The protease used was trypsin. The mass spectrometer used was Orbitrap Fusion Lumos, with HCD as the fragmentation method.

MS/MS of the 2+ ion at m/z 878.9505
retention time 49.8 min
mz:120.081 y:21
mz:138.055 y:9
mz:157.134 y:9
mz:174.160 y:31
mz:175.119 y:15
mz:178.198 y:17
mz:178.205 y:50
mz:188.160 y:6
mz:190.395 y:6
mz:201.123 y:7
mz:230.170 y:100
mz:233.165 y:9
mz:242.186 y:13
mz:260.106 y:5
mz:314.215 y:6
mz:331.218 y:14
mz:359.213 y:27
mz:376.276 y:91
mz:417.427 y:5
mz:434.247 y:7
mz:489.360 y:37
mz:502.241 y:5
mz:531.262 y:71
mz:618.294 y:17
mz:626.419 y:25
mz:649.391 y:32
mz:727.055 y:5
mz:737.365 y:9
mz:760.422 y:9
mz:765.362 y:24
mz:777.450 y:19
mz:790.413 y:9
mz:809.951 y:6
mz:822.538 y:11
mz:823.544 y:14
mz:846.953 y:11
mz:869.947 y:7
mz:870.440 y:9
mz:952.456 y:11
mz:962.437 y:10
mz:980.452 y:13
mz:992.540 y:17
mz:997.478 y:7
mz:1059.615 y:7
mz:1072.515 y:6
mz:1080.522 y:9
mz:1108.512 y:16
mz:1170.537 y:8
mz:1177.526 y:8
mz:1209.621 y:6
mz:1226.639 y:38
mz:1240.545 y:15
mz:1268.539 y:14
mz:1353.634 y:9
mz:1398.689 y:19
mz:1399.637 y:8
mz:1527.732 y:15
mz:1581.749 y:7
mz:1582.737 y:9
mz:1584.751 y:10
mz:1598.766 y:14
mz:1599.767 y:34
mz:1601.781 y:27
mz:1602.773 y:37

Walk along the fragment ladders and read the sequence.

Given a precursor m/z of 878.9505 and a charge of 2+, the neutral mass equals 1755.886 Da.

y-ion series, C-terminus onward, starting at 19.018 (water plus a proton):
y1 376.276: +357.258 = K(+229.16)
y2 489.360: +113.084 = L/I
y3 649.391: +160.031 = C(+57.02)
y4 777.450: +128.059 = Q
y6 992.540: +215.090 = perhaps N + T, or Q + S (order unknown)
y8 1226.639: +234.099 = perhaps A + Y, or F + S, or H + P (order unknown)
y10 1398.689: +172.050 = perhaps D + G (order unknown)
From the last y ion to the intact peptide (MH+): 358.20 = E with the terminal +229.16

Take a proton (1.007) as the start and read the b series from the N-terminus:
b1 359.213: +358.206 = E with the terminal +229.16
b3 531.262: +172.049 = perhaps D + G (order unknown)
b4 618.294: +87.032 = S
b5 765.362: +147.068 = F
b7 980.452: +215.090 = perhaps N + T, or Q + S (order unknown)
b8 1108.512: +128.060 = Q
b9 1268.539: +160.027 = C(+57.02)
Whole peptide (MH+, less water) minus the last b ion: 470.34 = perhaps K(+229.16) + L/I (order unknown)

From these steps alone: (tmt)-E[gap 172.049]SF[gap 215.090]QC(cam)LK(tmt). Leu and Ile weigh the same, so both are written L.

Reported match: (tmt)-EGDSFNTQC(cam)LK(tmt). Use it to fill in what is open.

172.049 = GD (calculated 172.048)
215.090 = NT (calculated 215.091)
The peptide's calculated mass is 1755.887 Da.

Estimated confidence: 99%
Fragment assignments: 376.276 y(1) | 489.360 y(2) | 649.391 y(3) | 777.450 y(4) | 992.540 y(6) | 1226.639 y(8) | 1398.689 y(10) | 359.213 b(1) | 531.262 b(3) | 618.294 b(4) | 765.362 b(5) | 980.452 b(7) | 1108.512 b(8) | 1268.539 b(9) | 760.422 y(4)-17 | 1209.621 y(8)-17 | 962.437 b(7)-18 | 331.218 a(1) | 737.365 a(5) | 952.456 a(7) | 1080.522 a(8) | 1240.545 a(9) | 869.947 precursor-18^2 | 870.440 precursor-17^2 | 120.081 imm F | 230.170 cleaved tag